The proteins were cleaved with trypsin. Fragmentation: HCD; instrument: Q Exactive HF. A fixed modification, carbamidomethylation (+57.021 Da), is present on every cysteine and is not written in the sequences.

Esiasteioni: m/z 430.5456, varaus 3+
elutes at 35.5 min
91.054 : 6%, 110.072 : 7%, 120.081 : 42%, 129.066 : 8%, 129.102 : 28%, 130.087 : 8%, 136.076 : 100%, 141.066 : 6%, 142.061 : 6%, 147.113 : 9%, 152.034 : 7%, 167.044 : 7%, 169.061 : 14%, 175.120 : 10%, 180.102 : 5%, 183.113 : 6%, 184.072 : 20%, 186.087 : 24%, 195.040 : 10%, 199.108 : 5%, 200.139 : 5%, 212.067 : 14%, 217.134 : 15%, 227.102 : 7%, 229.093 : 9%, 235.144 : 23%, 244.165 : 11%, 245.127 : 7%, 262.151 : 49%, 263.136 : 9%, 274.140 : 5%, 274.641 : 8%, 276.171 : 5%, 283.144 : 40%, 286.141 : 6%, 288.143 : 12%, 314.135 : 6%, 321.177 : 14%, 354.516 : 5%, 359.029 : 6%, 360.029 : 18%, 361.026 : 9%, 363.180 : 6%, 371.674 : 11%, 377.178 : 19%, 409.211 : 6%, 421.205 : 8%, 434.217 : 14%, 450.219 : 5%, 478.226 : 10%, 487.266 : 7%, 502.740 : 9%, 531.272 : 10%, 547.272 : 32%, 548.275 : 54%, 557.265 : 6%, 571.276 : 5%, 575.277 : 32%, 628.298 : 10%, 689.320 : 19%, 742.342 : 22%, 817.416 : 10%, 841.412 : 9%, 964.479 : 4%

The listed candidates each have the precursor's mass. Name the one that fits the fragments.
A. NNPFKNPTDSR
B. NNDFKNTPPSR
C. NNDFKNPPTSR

Answer: A, NNPFKNPTDSR. b and y ions matched: 12 for A, 5 for B and 4 for C.

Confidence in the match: 99%
Ions assigned: [(120.081, "imm(F)"), (175.120, "y1"), (212.067, "b2-17"), (229.093, "b2"), (245.127, "y2-17"), (262.151, "y2"), (288.143, "y5(2+)"), (314.135, "internal PTD"), (354.516, "y9(3+)"), (377.178, "y3"), (409.211, "y7(2+)"), (478.226, "y4"), (487.266, "internal NPFK"), (531.272, "y9(2+)"), (557.265, "y5-18"), (575.277, "y5"), (689.320, "y6"), (817.416, "y7"), (964.479, "y8")]
Probable co-eluting peptide: GQVYVNGHAMGR [z=3] - b2 186.087, y3 363.180, y4 434.217, y5 571.276, y6 628.298, y7 742.342, y8 841.412